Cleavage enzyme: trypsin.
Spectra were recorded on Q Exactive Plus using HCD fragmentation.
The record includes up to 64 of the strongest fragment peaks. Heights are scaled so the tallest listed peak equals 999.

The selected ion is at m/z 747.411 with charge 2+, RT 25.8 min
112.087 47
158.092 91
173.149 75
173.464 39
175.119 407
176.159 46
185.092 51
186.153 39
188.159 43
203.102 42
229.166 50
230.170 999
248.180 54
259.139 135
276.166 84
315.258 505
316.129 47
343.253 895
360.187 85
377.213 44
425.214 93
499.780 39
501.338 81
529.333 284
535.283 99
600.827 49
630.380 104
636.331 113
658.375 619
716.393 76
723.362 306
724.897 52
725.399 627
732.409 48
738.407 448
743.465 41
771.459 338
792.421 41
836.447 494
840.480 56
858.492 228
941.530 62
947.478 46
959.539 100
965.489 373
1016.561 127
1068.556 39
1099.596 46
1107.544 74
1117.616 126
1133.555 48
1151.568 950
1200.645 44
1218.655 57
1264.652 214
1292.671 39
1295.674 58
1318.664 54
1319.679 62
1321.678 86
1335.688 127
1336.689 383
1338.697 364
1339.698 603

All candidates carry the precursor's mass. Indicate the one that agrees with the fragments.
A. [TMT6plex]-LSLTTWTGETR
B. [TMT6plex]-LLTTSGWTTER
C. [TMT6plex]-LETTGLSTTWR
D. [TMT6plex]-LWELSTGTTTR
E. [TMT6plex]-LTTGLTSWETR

Choice D ([TMT6plex]-LWELSTGTTTR).

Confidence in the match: 0.99
Fragment assignments: Imm-R-NH3 at 112.087 | y1-NH3 at 158.092 | y1 at 175.119 | int(TT-H2O) at 185.092 | int(TT) at 203.102 | whole tag at 230.170 | y2-NH3 at 259.139 | y2 at 276.166 | a1 at 315.258 | int(WE) at 316.129 | b1 at 343.253 | y3-NH3 at 360.187 | y3 at 377.213 | a2 at 501.338 | b2 at 529.333 | y5 at 535.283 | a3 at 630.380 | y6 at 636.331 | b3 at 658.375 | y7 at 723.362 | parent-H2O 2+ at 738.407 | a4 at 743.465 | b4 at 771.459 | y8 at 836.447 | b5-H2O at 840.480 | b5 at 858.492 | b6-H2O at 941.530 | y9-H2O at 947.478 | b6 at 959.539 | y9 at 965.489 | b7 at 1016.561 | b8-H2O at 1099.596 | b8 at 1117.616 | y10-H2O at 1133.555 | y10 at 1151.568 | b9-H2O at 1200.645 | b9 at 1218.655